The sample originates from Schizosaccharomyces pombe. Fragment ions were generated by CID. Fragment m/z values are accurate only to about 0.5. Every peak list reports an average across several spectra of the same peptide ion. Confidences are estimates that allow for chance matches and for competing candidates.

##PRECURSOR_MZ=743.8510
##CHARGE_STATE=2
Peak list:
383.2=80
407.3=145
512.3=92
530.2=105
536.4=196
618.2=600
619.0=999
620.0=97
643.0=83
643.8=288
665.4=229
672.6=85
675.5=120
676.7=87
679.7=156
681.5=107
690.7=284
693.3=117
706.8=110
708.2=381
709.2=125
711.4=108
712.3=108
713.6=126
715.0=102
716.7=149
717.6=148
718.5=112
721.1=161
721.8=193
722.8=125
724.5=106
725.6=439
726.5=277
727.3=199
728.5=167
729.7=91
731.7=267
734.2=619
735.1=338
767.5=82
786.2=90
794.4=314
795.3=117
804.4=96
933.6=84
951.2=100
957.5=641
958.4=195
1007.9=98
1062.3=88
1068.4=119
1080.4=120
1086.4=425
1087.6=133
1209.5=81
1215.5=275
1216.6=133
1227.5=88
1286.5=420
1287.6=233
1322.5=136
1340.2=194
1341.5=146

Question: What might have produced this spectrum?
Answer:
1. SLAEEYEEEFLK, confident

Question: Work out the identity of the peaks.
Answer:
383.2 b4-H2O
407.3 y3
512.3 b5-H2O
530.2 b5
536.4 y4
643.8 y10 2+
665.4 y5
693.3 b6
794.4 y6
795.3 y6 M+1
804.4 b7-H2O
951.2 b8
957.5 y7
958.4 y7 M+1
1080.4 b9
1086.4 y8
1087.6 y8 M+1
1209.5 b10-H2O
1215.5 y9
1216.6 y9 M+1
1227.5 b10
1286.5 y10
1287.6 y10 M+1
1322.5 b11-H2O

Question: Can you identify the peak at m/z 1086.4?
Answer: m/z 1086.4 is assigned as y8, that is, the last 8 residues (EYEEEFLK), charge 1+.

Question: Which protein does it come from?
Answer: U3 small nucleolar ribonucleoprotein protein mpp10 (mpp10, O13910), residues 408 to 419.